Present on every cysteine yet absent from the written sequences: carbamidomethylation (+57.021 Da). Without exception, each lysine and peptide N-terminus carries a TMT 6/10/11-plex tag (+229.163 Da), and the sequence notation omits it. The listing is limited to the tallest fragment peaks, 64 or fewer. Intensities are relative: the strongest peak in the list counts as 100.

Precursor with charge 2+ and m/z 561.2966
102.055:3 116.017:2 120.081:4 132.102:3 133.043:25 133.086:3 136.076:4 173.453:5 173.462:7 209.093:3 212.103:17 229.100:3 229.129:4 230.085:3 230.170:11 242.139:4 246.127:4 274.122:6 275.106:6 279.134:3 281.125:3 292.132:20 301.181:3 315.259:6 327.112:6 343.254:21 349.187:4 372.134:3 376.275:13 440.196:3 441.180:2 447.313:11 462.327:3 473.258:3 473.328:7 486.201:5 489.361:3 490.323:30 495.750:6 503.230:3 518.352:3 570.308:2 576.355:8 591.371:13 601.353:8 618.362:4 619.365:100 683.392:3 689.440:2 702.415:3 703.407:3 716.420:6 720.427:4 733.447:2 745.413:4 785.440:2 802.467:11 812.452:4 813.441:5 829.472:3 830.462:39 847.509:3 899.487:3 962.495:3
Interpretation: IFEPNCL
Probability: 0.99
Molecular formula: C48[13C]4H81N10[15N]O14S
Bonds covered: 6 of 6
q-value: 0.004
Protein: Glutathione S-transferase Mu 4 (GSTM4, Q03013)
Position in protein: 169-175
Species: Homo sapiens
Peaks accounted for: 619.37 b3 | 830.46 b5 | 490.32 b2 | 133.04 Imm-C(cam) | 343.25 b1 | 292.13 y2 | 212.10 PN internal | 591.37 a3 | 802.47 a5 | 230.17 whole tag | 601.35 b3-H2O | 315.26 a1 | 716.42 b4 | 274.12 y2-H2O | 486.20 y4-NH3 | 813.44 b5-NH3 | 812.45 b5-H2O | 120.08 Imm-F | 132.10 y1 | 372.13 PNC internal | 503.23 y4 | 462.33 a2 | 102.06 Imm-E

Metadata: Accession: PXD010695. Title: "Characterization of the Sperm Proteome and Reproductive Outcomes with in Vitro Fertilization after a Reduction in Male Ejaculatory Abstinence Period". The material is from Homo sapiens. Sample details: material: sperm from semen; clinical group: normal. Protease: trypsin. The fragmentation method was HCD, and the measurements were made on Orbitrap Fusion.